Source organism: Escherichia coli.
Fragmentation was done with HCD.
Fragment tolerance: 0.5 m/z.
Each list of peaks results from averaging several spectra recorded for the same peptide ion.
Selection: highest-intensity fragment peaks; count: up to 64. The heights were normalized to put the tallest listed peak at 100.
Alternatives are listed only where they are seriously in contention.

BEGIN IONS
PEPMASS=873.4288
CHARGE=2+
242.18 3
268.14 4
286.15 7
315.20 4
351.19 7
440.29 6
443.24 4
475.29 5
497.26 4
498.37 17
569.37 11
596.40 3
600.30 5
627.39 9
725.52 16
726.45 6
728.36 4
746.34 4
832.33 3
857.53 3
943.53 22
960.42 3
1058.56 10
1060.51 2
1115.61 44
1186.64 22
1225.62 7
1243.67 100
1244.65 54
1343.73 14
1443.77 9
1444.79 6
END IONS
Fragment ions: y4 = 498.37, y5 = 569.37, y7 = 725.52, y9 = 943.53, y10 = 1058.56, y11 = 1115.61, y12 = 1186.64, y13 = 1243.67, y15 = 1443.77, y13-H2O = 1225.62, b3-NH3 = 286.15, a5 = 475.29, y7 isotope = 726.45, y13 isotope = 1244.65, y15 isotope = 1444.79
Possible peptides: {"SQSTVGAGDSMVGAMTL(+6)K": 0.99}
Mods: a heavy SILAC label on L17
Chemical formula: C64[13C]6H122N20O27S2
Calculated monoisotopic mass: 1744.8431 Da
Share of listed intensity explained: 80%
Species: Escherichia coli
Residues the ladder does not order: S1-S3, T4-V5, S10-M11, V12-G13, M15-K18